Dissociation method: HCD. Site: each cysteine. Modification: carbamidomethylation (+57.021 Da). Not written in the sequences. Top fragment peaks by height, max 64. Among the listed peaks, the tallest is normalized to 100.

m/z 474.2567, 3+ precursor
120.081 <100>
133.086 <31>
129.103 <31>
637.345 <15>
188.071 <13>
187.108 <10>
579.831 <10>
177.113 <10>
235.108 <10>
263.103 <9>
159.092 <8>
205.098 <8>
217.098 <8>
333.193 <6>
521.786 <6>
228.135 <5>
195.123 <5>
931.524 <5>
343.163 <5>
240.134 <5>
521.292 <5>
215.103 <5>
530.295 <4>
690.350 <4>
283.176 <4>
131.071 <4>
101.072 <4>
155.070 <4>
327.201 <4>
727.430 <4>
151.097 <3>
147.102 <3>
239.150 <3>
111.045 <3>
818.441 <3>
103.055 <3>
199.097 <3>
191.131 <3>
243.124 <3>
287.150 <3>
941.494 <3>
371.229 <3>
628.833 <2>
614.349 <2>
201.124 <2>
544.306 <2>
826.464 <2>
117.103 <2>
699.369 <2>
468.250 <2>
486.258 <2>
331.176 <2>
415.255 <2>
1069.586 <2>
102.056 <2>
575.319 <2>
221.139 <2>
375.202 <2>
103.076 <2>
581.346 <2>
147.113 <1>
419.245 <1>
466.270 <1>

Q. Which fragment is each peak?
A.
- 101.07: imm(Q)
- 102.06: imm(E)
- 120.08: imm(F)
- 159.09: imm(W)
- 187.11: internal DV-CO
- 205.10: y1+
- 215.10: internal DV
- 228.14: internal VQ
- 235.11: a2+
- 263.10: b2+
- 333.19: y2+
- 343.16: internal DVQ
- 371.23: internal LEK
- 466.27: y7++
- 468.25: p-H2O+++
- 486.26: internal KDLE
- 521.29: y8-H2O++
- 521.79: y8-NH3++
- 530.30: y8++
- 575.32: y4+
- 579.83: y9++
- 628.83: y10-NH3++
- 637.35: y10++
- 690.35: y5+
- 818.44: y6+
- 931.52: y7+

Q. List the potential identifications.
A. FDVQLKDLEKW
Probability: 99%

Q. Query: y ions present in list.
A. y1, y2, y4, y5, y6, y7, y8, y9 and y10.

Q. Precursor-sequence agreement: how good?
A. The theoretical value, m/z 474.2539, yields a relative error of +5.9 ppm.

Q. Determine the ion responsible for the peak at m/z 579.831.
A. m/z 579.831: y9++, the last 9 residues (VQLKDLEKW), charge 2+.